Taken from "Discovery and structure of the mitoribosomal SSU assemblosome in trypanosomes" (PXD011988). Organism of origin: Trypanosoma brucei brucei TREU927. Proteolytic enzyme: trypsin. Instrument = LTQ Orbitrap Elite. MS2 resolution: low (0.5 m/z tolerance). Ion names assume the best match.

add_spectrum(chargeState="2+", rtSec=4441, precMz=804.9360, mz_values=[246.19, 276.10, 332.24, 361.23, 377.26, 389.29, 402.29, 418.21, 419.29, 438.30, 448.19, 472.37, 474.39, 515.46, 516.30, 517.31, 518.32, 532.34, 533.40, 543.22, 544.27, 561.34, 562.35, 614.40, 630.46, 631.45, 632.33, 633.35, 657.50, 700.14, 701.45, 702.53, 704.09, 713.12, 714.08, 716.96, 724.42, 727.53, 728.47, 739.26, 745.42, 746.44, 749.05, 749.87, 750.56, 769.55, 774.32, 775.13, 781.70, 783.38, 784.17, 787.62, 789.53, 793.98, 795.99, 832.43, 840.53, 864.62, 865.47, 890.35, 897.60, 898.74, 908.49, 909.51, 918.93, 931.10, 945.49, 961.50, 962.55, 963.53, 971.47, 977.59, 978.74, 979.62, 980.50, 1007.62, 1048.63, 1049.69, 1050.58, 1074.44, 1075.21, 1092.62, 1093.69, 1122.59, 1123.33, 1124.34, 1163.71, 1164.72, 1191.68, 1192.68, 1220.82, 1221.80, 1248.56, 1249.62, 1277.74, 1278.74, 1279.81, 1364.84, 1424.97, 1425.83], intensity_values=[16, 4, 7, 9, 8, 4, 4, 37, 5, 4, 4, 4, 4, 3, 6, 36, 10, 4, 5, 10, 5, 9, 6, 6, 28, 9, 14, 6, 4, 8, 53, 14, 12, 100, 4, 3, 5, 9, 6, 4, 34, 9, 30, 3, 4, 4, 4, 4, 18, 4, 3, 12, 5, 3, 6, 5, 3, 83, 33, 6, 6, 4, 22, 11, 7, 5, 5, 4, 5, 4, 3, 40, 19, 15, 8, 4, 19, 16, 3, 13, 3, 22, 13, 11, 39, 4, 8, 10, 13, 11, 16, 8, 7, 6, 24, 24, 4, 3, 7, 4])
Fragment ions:
m/z 246.19: y2
m/z 332.24: b3
m/z 361.23: y3
m/z 389.29: b4
m/z 418.21: y4
m/z 419.29: y4 13C
m/z 517.31: y5
m/z 518.32: y5 13C
m/z 533.40: a6
m/z 543.22: b6-H2O
m/z 561.34: b6
m/z 614.40: b7-H2O
m/z 630.46: y6
m/z 631.45: y6 13C
m/z 632.33: b7
m/z 633.35: b7 13C
m/z 701.45: y7
m/z 702.53: y7 13C
m/z 704.09: y14-H2O^2
m/z 713.12: y14^2
m/z 745.42: b8
m/z 746.44: b8 13C
m/z 769.55: y15^2
m/z 795.99: precursor-H2O^2
m/z 864.62: y8
m/z 865.47: y8 13C
m/z 908.49: b9
m/z 909.51: b9 13C
m/z 961.50: b10-H2O
m/z 977.59: y9
m/z 978.74: y9 13C
m/z 1048.63: y10
m/z 1092.62: b11
m/z 1093.69: b11 13C
m/z 1191.68: b12
m/z 1192.68: b12 13C
m/z 1220.82: y12
m/z 1221.80: y12 13C
m/z 1277.74: y13
m/z 1278.74: y13 13C
Matches:
- ALFGGDALYAIVGDVK | 99%
Elemental formula: C75H117N17O22
Theoretical neutral mass: 1607.8559 Da
Precursor error: +1.0 ppm
Share of listed intensity explained: 66%
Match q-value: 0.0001
From protein: Chaperone protein DNAJ, putative (Tb07.29K4.580, Q57VS0)
Location: 316-331
Species: Trypanosoma brucei